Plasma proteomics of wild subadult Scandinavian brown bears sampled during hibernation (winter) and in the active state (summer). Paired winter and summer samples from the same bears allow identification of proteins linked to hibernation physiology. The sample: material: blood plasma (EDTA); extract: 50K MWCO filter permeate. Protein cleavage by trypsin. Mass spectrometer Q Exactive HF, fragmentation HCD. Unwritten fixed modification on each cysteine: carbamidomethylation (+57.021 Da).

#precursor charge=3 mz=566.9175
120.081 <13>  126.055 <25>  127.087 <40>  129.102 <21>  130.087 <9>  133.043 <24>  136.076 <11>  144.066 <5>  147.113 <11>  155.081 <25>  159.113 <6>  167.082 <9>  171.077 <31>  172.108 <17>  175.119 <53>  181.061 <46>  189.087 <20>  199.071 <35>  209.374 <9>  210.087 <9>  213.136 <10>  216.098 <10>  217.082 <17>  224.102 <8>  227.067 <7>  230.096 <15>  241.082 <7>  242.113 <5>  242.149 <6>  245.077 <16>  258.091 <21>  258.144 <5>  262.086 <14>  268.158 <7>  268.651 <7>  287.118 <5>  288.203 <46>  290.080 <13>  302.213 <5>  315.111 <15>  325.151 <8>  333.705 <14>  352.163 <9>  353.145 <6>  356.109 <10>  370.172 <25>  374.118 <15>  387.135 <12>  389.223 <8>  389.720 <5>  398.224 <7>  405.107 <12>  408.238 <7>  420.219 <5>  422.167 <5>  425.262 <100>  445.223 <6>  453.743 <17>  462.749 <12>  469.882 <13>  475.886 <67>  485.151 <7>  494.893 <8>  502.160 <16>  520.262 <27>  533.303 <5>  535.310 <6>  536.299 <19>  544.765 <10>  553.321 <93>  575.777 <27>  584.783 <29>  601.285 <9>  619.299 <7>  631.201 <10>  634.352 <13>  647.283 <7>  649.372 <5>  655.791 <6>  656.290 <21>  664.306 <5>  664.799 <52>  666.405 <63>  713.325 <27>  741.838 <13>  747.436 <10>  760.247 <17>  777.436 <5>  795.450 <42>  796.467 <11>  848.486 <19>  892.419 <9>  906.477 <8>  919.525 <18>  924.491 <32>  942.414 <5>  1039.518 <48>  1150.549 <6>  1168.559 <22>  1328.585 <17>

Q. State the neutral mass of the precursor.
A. 1697.731 Da = 3 × (m/z − 1.00728).

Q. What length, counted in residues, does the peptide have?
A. The peptide is 14 residues long.

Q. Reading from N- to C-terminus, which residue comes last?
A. Arginine, i.e. R.

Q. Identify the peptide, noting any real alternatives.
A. ESGPCEDEELQHLR
Posterior probability: 99%
Next best: -

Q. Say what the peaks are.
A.
y1: 175.119
y2: 288.203
y3: 425.262
y3^2: 213.136
y4: 553.321
y5: 666.405
y5^2: 333.705
y6: 795.450
y6^2: 398.224
y7: 924.491
y7^2: 462.749
y8: 1039.518
y8^2: 520.262
y9: 1168.559
y9^2: 584.783
y10: 1328.585
y10^2: 664.799
y11^2: 713.325
y11^3: 475.886
y12^2: 741.838
y12^3: 494.893
b2: 217.082
y3-NH3: 408.238
y4-H2O: 535.310
y4-NH3: 536.299
y4-NH3^2: 268.651
y5-NH3: 649.372
y6-H2O: 777.436
y6-H2O^2: 389.223
y7-H2O: 906.477
y7-H2O^2: 453.743
y9-H2O: 1150.549
y9-H2O^2: 575.777
y10-H2O^2: 655.791
y10-NH3^2: 656.290
b2-H2O: 199.071
b4-H2O: 353.145
a2: 189.087
int. GP-CO: 127.087
int. GP: 155.081
int. SGP-H2O: 224.102
int. ED-H2O: 227.067
int. PC-CO: 230.096
int. SGP: 242.113
int. LQ: 242.149
int. ED: 245.077
int. PC: 258.091
int. CE-CO: 262.086
int. CE: 290.080
int. GPC: 315.111
int. EDE-H2O: 356.109
int. EDE: 374.118
int. PCE: 387.135
int. CED: 405.107
int. PCED: 502.160
int. PCEDE: 631.201
int. PCEDEE: 760.247
C(cam) immonium: 133.043